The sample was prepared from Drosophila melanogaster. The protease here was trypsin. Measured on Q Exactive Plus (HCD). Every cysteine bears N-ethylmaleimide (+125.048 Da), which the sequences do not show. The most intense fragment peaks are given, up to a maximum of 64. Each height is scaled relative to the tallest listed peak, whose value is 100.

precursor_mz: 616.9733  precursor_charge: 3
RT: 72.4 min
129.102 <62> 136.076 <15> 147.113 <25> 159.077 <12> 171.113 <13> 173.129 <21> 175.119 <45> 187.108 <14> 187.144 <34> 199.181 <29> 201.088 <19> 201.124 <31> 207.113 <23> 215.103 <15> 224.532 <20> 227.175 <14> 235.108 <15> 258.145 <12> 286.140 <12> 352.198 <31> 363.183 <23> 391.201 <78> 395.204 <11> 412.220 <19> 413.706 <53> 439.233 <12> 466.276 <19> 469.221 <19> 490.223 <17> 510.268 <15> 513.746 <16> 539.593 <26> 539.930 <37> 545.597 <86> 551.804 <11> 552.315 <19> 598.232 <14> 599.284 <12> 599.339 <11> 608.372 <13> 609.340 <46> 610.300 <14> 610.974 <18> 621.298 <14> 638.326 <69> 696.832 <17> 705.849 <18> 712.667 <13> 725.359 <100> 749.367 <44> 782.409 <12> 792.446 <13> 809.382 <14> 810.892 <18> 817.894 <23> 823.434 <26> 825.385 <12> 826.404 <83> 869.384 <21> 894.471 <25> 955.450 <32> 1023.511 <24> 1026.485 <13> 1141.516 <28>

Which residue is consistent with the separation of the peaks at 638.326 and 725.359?
Peak-to-peak difference 87.033; matches serine (S), residue mass 87.032.

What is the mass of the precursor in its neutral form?
Using (m/z − 1.00728) × 3, the mass is 1847.898 Da.

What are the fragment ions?
y_1 at 175.119, y_3 at 466.276, y_5 at 638.326, y_6 at 725.359, y_6^2 at 363.183, y_7 at 826.404, y_7^2 at 413.706, y_8 at 955.450, y_9 at 1026.485, y_9^2 at 513.746, y_10 at 1141.516, y_13^2 at 705.849, y_14^2 at 749.367, y_15^2 at 817.894, y_15^3 at 545.597, b_3 at 352.198, b_4 at 439.233, b_5 at 510.268, b_6 at 609.340, b_8 at 823.434, b_8^2 at 412.220, b_9 at 894.471, b_10 at 1023.511, y_5-NH3 at 621.298, y_7-NH3 at 809.382, y_8-H2O^2 at 469.221, a_2 at 187.144, prec-H2O^3 at 610.974, SA internal at 159.077, AV internal at 171.113, VD-CO internal at 187.108, AE internal at 201.088, VD internal at 215.103, SAV internal at 258.145, VDA internal at 286.140, HSAV internal at 395.204, imm. Y at 136.076

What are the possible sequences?
TLHSAVVDAETSGDYKR - 99%